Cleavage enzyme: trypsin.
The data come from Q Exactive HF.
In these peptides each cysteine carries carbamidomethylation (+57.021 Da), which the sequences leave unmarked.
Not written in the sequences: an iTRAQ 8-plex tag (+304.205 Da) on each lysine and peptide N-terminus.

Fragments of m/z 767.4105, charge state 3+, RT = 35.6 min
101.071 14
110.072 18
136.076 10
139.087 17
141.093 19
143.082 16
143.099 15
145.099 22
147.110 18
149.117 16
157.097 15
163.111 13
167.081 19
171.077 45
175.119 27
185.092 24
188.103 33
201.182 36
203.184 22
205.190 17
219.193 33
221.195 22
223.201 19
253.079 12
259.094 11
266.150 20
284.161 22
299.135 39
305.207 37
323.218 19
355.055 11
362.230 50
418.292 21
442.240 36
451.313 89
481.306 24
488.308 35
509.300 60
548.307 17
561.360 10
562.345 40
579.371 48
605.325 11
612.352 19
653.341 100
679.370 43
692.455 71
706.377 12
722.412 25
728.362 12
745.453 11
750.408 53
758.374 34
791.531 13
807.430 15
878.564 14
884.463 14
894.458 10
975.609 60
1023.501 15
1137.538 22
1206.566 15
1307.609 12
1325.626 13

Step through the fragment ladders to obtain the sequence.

The neutral mass is 2299.210 Da for the 3+ precursor at m/z 767.4105.

Starting from water plus a proton (19.018), the y series reads from the C-terminus:
y1 451.313: +432.295 = K(+304.21)
y2 579.371: +128.058 = Q
y3 692.455: +113.084 = L/I
y4 791.531: +99.076 = V
y5 878.564: +87.033 = S
y6 975.609: +97.045 = P
Subtracting the last y ion from MH+: 1324.61 = a gap, not read here

b-ion series, N-terminus onward, starting at 1.007 (a proton):
b1 362.230: +361.223 = G with the terminal +304.21
b2 548.307: +186.077 = W
b3 605.325: +57.018 = G
b4 706.377: +101.052 = T
b5 807.430: +101.053 = T
b6 894.458: +87.028 = S
b7 1023.501: +129.043 = E
b(n) 1137.538: +114.037 = a gap consistent with N, or G + G
b(n) 1325.626: +188.088 = maybe S + T; order not shown

What the steps support is GWGTTSE{114.037}{188.088}PSVLQK; they leave the rest open. Read L as L or I.

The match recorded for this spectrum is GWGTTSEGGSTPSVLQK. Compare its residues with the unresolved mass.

GG weighs 114.043, for the gap of 114.037.
ST weighs 188.080, for the gap of 188.088.
Calculated mass 2299.227 Da; observed 2299.210 Da.

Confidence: 99%
Fragment annotation: 101.071: immonium Q; 266.150: int PSV-H2O; 284.161: int PSV; 362.230: b1; 451.313: y1; 488.308: y6^2; 548.307: b2; 561.360: y2-H2O; 562.345: y2-NH3; 579.371: y2; 605.325: b3; 692.455: y3; 706.377: b4; 791.531: y4; 807.430: b5; 878.564: y5; 894.458: b6; 975.609: y6; 1023.501: b7; 1137.538: b9; 1206.566: b10-H2O; 1307.609: b11-H2O; 1325.626: b11